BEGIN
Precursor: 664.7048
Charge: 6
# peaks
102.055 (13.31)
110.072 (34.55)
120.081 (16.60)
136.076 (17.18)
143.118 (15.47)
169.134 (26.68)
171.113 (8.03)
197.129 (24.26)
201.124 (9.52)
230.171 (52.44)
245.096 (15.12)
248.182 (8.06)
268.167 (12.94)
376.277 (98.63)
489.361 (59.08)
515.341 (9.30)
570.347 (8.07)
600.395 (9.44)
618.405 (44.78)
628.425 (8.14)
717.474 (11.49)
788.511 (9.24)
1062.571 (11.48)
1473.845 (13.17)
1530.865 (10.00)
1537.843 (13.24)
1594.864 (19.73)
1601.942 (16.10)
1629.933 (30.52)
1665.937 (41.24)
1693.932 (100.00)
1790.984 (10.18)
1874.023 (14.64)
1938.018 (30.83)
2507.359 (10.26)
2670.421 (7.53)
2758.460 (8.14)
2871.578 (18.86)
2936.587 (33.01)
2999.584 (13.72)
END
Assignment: [+229.1629]-SVVLM[+15.9949]SHLGRPDGVPM[+15.9949]PDK[+229.1629]YSLEPVAVELK[+229.1629]
Est. probability: 98%
Formula: C170[13C]12H299N40[15N]3O51S2
Theoretical neutral mass: 3982.1880 Da
Mass error: -0.7 ppm
Share of listed intensity explained: 90%
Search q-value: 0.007
From protein: Phosphoglycerate kinase 1 (PGK1, P00558)
Protein positions: 57-86
Species: Homo sapiens
Precursor neutral mass: 3982.185 Da
Residues whose order the peaks leave open: S1-V3, M5-L8, G9-D12, P17-K19, S21-E23, P24-V25
Marked peaks:
y1	376.277
y2	489.361
y3	618.405
y4	717.474
y5	788.511
y22	2871.578
b3	515.341
b4	628.425
b12	1537.843
b13	1594.864
b14	1693.932
b15	1790.984
b16	1938.018
b19	2507.359
b20	2670.421
b23	2999.584
y3-H2O	600.395
b12-CH4SO	1473.845
b13-CH4SO	1530.865
b14-CH4SO	1629.933
b16-CH4SO	1874.023
a14	1665.937
internal LG-CO	143.118
internal VP-CO	169.134
internal LG	171.113
internal VP	197.129
internal SL	201.124
internal PM[+15.9949]	245.096
internal PVA	268.167
internal PDK[+229.1629]	570.347
immonium E	102.055
immonium H	110.072
immonium Y	136.076
cleaved tag	230.171

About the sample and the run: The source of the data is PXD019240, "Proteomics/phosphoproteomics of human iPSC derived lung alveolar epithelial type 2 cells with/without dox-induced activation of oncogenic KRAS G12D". The sample material stems from Homo sapiens. Sample details: strain: iPSC line with NKX2-1 GFP and SFTPC tdTomato reporters; material: iPSC-derived alveolar epithelial type 2 cells; genotype: doxycycline-inducible KRAS G12D in AAVS1; extract: whole proteome; tmt mix: doxycycline vs vehicle. The proteins underwent trypsin digestion. Instrument: Q Exactive HF-X. The software merged each recognised isotope cluster into one peak at charge 1.